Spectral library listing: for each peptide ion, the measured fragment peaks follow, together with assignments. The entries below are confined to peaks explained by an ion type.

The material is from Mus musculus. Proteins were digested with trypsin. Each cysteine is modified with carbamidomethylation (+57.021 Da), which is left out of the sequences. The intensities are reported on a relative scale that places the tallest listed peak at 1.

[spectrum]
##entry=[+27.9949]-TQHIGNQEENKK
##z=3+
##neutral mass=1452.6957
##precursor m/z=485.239
# m/z | abundance | Annotation
101.071 | 0.198 | imm(Q)
102.055 | 0.239 | a1
110.072 | 0.633 | imm(H)
129.102 | 1.000 | y1-H2O
130.050 | 0.066 | b1
130.086 | 0.215 | y1-NH3
147.112 | 0.414 | y1
223.155 | 0.117 | int HI-CO
243.144 | 0.098 | int NK
251.149 | 0.080 | int HI
275.209 | 0.082 | y2
331.156 | 0.092 | b6-H2O 2+
340.161 | 0.075 | b6 2+
372.222 | 0.063 | y3-NH3
379.195 | 0.117 | y6-H2O 2+
379.688 | 0.154 | y6-NH3 2+
389.249 | 0.072 | y3
395.165 | 0.452 | b3
490.239 | 0.063 | b4-H2O
500.281 | 0.150 | y4-H2O
508.250 | 0.265 | b4
518.292 | 0.186 | y4
565.273 | 0.226 | b5
598.803 | 0.105 | y10 2+
629.320 | 0.111 | y5-H2O
647.333 | 0.291 | y5
679.318 | 0.177 | b6
758.365 | 0.152 | y6-NH3
Confidence in the match: probable, 85%